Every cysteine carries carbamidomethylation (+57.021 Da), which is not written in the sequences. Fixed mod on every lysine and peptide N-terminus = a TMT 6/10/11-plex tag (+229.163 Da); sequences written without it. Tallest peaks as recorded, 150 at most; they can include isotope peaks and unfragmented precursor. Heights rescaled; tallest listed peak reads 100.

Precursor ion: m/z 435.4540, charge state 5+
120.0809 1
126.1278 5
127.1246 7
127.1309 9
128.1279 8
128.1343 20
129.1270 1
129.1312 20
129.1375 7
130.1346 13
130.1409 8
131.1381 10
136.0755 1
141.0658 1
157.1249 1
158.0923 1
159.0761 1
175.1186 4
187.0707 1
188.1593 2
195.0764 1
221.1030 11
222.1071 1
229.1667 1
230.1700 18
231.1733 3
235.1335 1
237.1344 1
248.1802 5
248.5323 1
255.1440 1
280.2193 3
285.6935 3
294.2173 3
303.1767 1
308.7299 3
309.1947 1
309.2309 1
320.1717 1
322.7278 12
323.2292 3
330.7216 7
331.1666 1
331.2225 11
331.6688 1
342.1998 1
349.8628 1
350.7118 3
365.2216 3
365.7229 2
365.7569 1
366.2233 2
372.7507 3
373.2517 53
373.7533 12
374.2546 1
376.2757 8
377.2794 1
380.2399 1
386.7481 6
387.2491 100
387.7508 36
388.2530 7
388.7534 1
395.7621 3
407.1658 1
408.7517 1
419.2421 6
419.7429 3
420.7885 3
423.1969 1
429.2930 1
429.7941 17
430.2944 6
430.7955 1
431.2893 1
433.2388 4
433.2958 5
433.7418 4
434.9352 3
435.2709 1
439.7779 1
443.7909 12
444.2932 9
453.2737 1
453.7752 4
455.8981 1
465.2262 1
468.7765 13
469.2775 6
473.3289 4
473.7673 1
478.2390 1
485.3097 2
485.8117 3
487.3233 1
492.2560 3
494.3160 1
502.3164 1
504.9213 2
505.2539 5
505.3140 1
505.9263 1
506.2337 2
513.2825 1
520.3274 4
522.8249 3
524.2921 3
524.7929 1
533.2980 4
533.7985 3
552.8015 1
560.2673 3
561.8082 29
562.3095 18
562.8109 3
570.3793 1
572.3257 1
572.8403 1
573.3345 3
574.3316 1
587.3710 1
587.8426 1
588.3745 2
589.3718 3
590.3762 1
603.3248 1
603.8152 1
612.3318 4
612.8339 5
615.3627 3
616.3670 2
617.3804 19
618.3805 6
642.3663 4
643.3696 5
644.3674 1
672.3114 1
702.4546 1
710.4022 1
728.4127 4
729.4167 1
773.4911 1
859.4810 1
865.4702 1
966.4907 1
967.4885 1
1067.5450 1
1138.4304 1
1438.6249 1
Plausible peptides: {"KGEITGEVHM[Oxidation]PSGK": 0.90}
Formula: C86[13C]12H164N21[15N]3O28S
Mass error: +7.1 ppm
Matched intensity: 48%
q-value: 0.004
Protein: Filamin-B (FLNB, O75369)
Position in protein: 1757-1770
Order not shown by the fragments: E7-M10
Labelled peaks:
376.2757 y_1
433.2958 y_2
520.3274 y_3
617.3804 y_4
309.1947 y_4²⁺
294.2173 b_1²⁺
322.7278 b_2²⁺
773.4911 b_3
387.2491 b_3²⁺
443.7909 b_4²⁺
494.3160 b_5²⁺
522.8249 b_6²⁺
502.3164 y_3-H2O
485.3097 b_5-H2O²⁺
423.1969 int GEVH
230.1700 intact tag
126.1278 reporter ion
127.1246 reporter ion
127.1309 reporter ion
128.1279 reporter ion
128.1343 reporter ion
129.1270 reporter ion
129.1312 reporter ion
129.1375 reporter ion
130.1346 reporter ion
130.1409 reporter ion
131.1381 reporter ion
231.1733 intact tag M+1
323.2292 b_2²⁺ M+1
377.2794 y_1 M+1
387.7508 b_3²⁺ M+1
388.2530 b_3²⁺ M+2
388.7534 b_3²⁺ M+3
444.2932 b_4²⁺ M+1
618.3805 y_4 M+1

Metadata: The sample derives from Homo sapiens. Conditions of this sample: material: lung tissue; clinical group: never-smoker lung adenocarcinoma without EGFR or ALK alteration; extract: tryptic peptides, high-pH reversed-phase fraction, global proteome; fraction: 7. The sample was digested using trypsin. Spectra from Q Exactive, fragmentation method HCD.